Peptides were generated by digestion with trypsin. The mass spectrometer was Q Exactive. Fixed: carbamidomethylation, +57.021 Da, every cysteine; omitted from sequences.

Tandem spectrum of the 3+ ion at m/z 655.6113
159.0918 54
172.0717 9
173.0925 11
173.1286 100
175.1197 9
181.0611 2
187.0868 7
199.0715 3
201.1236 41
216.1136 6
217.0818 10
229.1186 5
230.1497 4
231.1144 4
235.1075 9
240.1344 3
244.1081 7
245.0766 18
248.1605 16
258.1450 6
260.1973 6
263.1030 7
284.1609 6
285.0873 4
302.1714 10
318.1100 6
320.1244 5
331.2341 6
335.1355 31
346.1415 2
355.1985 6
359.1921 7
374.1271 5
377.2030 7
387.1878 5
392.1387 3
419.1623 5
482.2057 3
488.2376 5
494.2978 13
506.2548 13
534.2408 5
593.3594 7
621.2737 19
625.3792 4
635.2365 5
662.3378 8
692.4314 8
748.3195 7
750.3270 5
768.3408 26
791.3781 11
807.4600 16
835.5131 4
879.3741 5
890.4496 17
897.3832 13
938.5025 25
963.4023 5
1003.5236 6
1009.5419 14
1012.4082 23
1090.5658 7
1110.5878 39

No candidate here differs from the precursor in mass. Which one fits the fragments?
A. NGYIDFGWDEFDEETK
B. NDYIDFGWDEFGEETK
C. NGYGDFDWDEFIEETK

Candidate A, NGYIDFGWDEFDEETK. Matched b and y ions by option: 8 for A, 3 for B and 6 for C.

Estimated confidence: 99%
Ion assignments:
159.0918	immonium W
335.1355	b3
768.3408	y6
1012.4082	y8
621.2737	y5
248.1605	y2
897.3832	y7
172.0717	b2
359.1921	y3-H2O
377.2030	y3
318.1100	b3-NH3
488.2376	y4-H2O
750.3270	y6-H2O
320.1244	internal DFG
879.3741	y7-H2O
230.1497	y2-H2O